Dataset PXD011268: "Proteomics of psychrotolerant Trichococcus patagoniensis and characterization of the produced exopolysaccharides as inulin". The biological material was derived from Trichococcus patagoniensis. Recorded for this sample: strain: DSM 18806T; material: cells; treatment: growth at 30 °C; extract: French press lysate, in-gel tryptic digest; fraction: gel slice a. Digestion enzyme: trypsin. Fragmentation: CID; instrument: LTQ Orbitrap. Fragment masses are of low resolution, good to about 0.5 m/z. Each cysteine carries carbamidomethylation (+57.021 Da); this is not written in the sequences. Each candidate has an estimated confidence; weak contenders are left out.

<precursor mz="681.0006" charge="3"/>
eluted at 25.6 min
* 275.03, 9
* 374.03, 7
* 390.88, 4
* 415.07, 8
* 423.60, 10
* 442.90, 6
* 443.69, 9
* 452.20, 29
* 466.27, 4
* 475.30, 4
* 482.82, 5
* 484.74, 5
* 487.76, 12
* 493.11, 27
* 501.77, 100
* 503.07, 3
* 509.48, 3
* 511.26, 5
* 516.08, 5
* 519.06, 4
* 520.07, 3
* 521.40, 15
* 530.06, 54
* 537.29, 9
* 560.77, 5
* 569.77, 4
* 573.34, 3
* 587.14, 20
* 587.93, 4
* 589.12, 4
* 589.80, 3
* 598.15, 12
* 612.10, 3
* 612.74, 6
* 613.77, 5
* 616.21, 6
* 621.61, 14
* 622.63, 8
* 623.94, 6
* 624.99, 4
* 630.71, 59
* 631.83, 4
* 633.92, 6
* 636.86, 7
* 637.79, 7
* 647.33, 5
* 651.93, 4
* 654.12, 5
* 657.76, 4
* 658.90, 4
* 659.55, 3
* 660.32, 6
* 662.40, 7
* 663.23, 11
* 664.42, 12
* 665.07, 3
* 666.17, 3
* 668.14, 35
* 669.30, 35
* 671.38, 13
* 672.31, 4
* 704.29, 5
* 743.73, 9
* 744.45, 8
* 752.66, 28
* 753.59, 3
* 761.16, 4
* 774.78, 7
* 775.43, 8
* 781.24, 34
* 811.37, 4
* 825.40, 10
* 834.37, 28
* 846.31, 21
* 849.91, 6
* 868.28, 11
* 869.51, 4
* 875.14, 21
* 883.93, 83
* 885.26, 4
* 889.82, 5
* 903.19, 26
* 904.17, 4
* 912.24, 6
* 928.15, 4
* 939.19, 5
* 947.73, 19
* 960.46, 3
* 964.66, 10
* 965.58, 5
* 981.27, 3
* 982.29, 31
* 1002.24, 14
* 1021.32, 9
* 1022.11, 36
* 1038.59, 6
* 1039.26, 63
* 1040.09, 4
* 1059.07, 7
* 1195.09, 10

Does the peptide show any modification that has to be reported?
Yes, specifically oxidation on M2.

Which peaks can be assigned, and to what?
501.77 = b10++, 883.93 = b17++, 1039.26 = y10, 630.71 = b13++, 530.06 = b11++, 668.14 = y6, 781.24 = y7, 982.29 = y9, 452.20 = b9++, 752.66 = b15++ or y16-H2O++, 834.37 = b16++, 493.11 = b10-NH3++ or b10-H2O++, 903.19 = b9, 846.31 = b8, 587.14 = b12++, 947.73 = b19++, 621.61 = b13-H2O++, 1002.24 = b10, 598.15 = y12++, 868.28 = y8, 423.60 = b8++, 825.40 = b16-H2O++, 1021.32 = y10-H2O, 743.73 = b15-H2O++, 275.03 = y3, 374.03 = y4, 912.24 = b18++, 889.82 = y18++, 1040.09 = y10 iso1, 390.88 = b3, 904.17 = b9 iso1, 569.77 = y11++, 519.06 = b4

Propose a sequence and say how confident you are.
1. DM(+15.99)QKGQAAGVGNSIMYVGAK (high)

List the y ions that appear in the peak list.
y3, y4, y6, y7, y8, y9, y10, y11, y12 and y18.

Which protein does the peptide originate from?
Phosphoribosylformylglycinamidine synthase subunit PurL (purL, A0A2T5IIH5), residues 198 to 217.

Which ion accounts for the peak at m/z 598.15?
m/z 598.15 is identified as y12++, representing the last 12 residues (GVGNSIMYVGAK), charge 2+.

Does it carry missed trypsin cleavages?
1 missed: after K4.